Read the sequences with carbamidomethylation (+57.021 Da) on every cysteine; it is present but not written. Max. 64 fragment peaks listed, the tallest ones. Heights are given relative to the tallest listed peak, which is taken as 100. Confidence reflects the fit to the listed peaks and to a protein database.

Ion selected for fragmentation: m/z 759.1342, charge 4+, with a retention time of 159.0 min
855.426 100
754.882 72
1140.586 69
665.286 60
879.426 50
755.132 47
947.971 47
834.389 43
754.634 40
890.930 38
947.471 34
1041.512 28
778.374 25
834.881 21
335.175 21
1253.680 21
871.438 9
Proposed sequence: RGLVEQGDWVILTKGDSYHTIGGTN(deam)GMK [probable]
Monoisotopic mass: 3032.5026 Da; Error: +1.7 ppm; Matched intensity: 96%; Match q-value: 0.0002; Protein match: Pyruvate kinase (pykA, Q88N54); Taxon: Pseudomonas putida
Labelled peaks: 335.175 y3 | 665.286 y7 | 778.374 y8 | 879.426 y9 | 834.389 y16^2 | 890.930 y17^2 | 947.471 y18^2 | 855.426 b8 | 1041.512 b9 | 1140.586 b10 | 1253.680 b11 | 754.634 prec-H2O^4 | 754.882 prec-NH3^4 | 755.132 prec-NH3^4+i | 947.971 y18^2+i

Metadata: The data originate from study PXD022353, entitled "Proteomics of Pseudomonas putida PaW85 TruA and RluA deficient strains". Organism: Pseudomonas putida KT2440. Cleaved with trypsin. For these measurements the instrument was LTQ Orbitrap XL.